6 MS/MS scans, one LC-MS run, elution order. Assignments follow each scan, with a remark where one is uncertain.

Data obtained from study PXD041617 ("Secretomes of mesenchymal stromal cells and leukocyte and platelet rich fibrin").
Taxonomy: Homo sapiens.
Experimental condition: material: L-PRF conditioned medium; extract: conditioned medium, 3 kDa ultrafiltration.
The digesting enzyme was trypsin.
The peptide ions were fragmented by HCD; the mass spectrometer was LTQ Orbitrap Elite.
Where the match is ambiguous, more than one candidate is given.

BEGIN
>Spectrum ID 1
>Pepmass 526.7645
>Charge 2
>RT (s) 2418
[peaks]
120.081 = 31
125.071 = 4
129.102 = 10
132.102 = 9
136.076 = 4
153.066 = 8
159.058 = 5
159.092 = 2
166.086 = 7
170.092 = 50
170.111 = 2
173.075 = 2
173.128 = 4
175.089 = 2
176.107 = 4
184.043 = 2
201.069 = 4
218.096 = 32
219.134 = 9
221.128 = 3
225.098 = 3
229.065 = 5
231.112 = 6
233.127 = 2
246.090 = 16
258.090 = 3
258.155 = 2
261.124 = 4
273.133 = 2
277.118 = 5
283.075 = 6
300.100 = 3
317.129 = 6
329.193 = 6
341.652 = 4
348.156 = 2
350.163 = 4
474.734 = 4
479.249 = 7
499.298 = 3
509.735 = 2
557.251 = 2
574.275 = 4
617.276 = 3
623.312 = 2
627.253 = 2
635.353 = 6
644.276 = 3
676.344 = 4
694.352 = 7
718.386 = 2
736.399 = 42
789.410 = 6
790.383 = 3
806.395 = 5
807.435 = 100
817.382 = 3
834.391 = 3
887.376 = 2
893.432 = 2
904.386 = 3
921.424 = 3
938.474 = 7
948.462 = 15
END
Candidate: NMATRPYSI (confidence 0.99)
Calculated mass: 1051.5121 Da | Mass error: +2.3 ppm | Protein's organism: Homo sapiens | Order not fixed by the main ion series: P6-Y7
What each peak is: 132.102 is y1; 136.076 is immonium Y; 218.096 is a2; 219.134 is y2; 229.065 is b2-NH3; 233.127 is PY-CO internal; 246.090 is b2; 258.155 is TR internal; 261.124 is PY internal; 300.100 is b3-NH3; 317.129 is b3; 329.193 is ATR internal; 348.156 is PYS internal; 479.249 is y4; 557.251 is b5-NH3; 574.275 is b5; 635.353 is y5; 718.386 is y6-H2O; 736.399 is y6; 806.395 is a7; 807.435 is y7; 834.391 is b7; 893.432 is a8; 921.424 is b8; 938.474 is y8

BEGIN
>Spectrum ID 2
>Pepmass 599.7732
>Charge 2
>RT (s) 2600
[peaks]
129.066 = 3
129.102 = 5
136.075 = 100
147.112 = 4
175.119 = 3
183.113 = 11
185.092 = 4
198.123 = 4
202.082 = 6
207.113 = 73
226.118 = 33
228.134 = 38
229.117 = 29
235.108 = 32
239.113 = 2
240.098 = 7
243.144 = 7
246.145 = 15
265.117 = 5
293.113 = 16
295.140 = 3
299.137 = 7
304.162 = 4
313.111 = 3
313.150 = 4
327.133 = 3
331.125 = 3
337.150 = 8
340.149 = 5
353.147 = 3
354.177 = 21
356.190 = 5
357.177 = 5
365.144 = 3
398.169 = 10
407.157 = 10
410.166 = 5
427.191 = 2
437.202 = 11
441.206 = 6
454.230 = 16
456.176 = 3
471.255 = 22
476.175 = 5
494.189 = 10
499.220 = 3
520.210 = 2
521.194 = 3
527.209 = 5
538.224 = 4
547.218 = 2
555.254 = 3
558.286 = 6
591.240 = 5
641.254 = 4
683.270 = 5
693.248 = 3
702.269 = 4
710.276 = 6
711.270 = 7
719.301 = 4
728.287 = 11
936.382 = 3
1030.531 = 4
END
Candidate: AYYENSPQQV (confidence 0.99)
Calculated mass: 1197.5302 Da | Mass error: +1.4 ppm | Protein's organism: Homo sapiens | Order not fixed by the main ion series: A1-Y2, P7-Q8, Q9-V10
What each peak is: 136.075 is immonium Y; 185.092 is SP internal; 198.123 is PQ-CO internal; 202.082 is NS internal; 207.113 is a2; 226.118 is PQ internal; 228.134 is y2-H2O; 229.117 is y2-NH3; 235.108 is b2; 246.145 is y2; 265.117 is YE-CO internal; 293.113 is YE internal; 295.140 is SPQ-H2O internal; 299.137 is NSP internal; 313.111 is ENS-H2O internal; 313.150 is SPQ internal; 327.133 is YY internal; 331.125 is ENS internal; 354.177 is PQQ internal; 356.190 is y3-H2O; 357.177 is y3-NH3; 398.169 is b3; 407.157 is YEN internal; 427.191 is NSPQ internal; 441.206 is SPQQ internal; 454.230 is y4-NH3; 456.176 is YYE internal; 471.255 is y4; 494.189 is YENS internal; 499.220 is a4; 527.209 is b4; 558.286 is y5; 641.254 is b5; 710.276 is b6-H2O; 728.287 is b6

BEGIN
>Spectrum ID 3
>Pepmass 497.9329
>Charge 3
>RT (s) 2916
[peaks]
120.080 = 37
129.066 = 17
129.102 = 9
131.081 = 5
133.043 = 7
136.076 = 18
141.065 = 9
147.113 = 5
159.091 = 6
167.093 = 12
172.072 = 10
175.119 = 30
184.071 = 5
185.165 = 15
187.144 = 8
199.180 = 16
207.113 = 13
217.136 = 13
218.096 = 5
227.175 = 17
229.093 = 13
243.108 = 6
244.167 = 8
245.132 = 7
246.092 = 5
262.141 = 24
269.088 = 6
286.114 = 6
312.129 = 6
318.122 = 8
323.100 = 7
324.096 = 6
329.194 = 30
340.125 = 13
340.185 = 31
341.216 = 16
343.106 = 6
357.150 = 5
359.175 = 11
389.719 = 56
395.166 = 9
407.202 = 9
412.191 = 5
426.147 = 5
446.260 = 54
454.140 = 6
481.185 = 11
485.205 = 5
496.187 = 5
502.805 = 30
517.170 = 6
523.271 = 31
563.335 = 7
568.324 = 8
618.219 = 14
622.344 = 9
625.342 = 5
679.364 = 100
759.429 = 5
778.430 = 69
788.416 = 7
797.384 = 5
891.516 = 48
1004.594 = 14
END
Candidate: AGNNMLLVGVH[Carbamidomethyl]GPR (confidence 0.75); something unlisted (confidence 0.25)
What each peak is: 129.066 is b2; 172.072 is GN internal; 175.119 is y1; 199.180 is LL-CO internal; 217.136 is ML-CO internal; 218.096 is NM-CO internal; 227.175 is LL internal; 229.093 is NN internal; 243.108 is b3; 245.132 is ML internal; 246.092 is NM internal; 262.141 is y4++; 286.114 is GNN internal; 329.194 is y3; 340.125 is b4-NH3; 340.185 is y6++; 357.150 is b4; 359.175 is NML internal; 389.719 is y7++; 446.260 is y8++; 502.805 is y9++; 523.271 is y4; 568.324 is y10++; 622.344 is y5; 625.342 is y11++; 679.364 is y6; 778.430 is y7; 891.516 is y8; 1004.594 is y9

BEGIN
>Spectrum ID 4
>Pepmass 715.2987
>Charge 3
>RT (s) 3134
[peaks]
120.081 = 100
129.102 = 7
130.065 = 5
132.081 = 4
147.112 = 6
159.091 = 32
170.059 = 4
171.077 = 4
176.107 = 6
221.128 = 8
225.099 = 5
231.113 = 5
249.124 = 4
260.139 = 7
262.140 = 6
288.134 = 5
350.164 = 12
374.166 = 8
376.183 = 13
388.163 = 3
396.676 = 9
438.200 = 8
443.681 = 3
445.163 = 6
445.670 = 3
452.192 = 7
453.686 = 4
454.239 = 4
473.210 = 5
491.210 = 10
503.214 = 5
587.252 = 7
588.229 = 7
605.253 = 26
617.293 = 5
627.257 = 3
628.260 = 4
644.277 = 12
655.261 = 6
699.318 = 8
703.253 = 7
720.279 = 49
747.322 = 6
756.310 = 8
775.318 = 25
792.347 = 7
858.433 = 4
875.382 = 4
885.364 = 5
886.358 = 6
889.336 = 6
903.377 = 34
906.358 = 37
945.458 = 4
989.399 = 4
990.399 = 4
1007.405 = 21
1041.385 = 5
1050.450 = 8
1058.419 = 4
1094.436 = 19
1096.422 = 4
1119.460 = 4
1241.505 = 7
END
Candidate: FTSHNGMQFSTWDNDNDK (confidence 0.99)
Calculated mass: 2142.8701 Da | Mass error: +1.9 ppm | Protein's organism: Homo sapiens | Order not fixed by the main ion series: F1-T2, S3-H4
What each peak is: 120.081 is immonium F; 129.102 is y1-H2O; 147.112 is y1; 159.091 is immonium W; 221.128 is a2; 225.099 is SH internal; 231.113 is b2-H2O; 249.124 is b2; 260.139 is TW-CO internal; 262.140 is y2; 288.134 is TW internal; 376.183 is y3; 388.163 is b7++; 443.681 is b8-NH3++; 452.192 is b8++; 453.686 is y7++; 473.210 is b4; 491.210 is y4; 587.252 is b5; 588.229 is y5-NH3; 605.253 is y5; 627.257 is b6-NH3; 644.277 is b6; 703.253 is y6-NH3; 720.279 is y6; 747.322 is a7; 775.318 is b7; 875.382 is a8; 885.364 is b8-H2O; 886.358 is b8-NH3; 889.336 is y7-NH3; 903.377 is b8; 906.358 is y7; 989.399 is y8-H2O; 990.399 is y8-H2O M+1; 1007.405 is y8; 1050.450 is b9; 1094.436 is y9; 1119.460 is b10-H2O; 1241.505 is y10

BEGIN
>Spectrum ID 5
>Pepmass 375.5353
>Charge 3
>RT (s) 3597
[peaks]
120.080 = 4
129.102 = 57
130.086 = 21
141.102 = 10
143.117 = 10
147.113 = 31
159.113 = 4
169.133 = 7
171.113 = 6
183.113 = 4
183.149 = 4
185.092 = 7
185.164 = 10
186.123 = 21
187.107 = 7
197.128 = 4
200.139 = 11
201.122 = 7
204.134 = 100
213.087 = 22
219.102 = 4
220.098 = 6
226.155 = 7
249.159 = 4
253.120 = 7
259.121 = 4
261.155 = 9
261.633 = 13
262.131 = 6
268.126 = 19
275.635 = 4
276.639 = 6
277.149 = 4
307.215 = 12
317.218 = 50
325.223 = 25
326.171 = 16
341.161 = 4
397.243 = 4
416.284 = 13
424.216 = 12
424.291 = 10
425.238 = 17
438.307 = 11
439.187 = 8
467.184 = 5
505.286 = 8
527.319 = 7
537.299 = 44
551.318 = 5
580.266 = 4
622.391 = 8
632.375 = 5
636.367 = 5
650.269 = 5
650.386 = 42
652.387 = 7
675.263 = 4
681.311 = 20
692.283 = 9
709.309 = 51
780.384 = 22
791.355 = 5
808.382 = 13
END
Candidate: unassigned

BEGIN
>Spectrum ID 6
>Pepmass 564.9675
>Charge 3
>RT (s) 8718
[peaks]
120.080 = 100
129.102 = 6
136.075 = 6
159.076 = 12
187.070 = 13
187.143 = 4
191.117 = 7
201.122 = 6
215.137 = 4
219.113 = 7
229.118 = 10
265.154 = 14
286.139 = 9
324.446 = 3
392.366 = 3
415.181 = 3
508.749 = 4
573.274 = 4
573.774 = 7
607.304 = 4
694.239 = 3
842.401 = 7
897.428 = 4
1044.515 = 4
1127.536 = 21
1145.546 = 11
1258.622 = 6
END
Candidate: DAVEKPQEFTIVAFV (confidence 0.99)
Calculated mass: 1691.8770 Da | Mass error: +2.1 ppm | Protein's organism: Homo sapiens | Order not fixed by the main ion series: D1-A2, K5-E8, F9-T10, V12-A13, F14-V15
What each peak is: 120.080 is immonium F; 159.076 is a2; 187.070 is b2; 187.143 is TI-CO internal; 191.117 is AF-CO internal; 201.122 is VE-CO internal; 215.137 is TI internal; 219.113 is AF internal; 229.118 is VE internal; 265.154 is y2; 286.139 is b3; 415.181 is b4; 573.274 is b10++; 897.428 is b8; 1127.536 is b10-H2O; 1145.546 is b10; 1258.622 is b11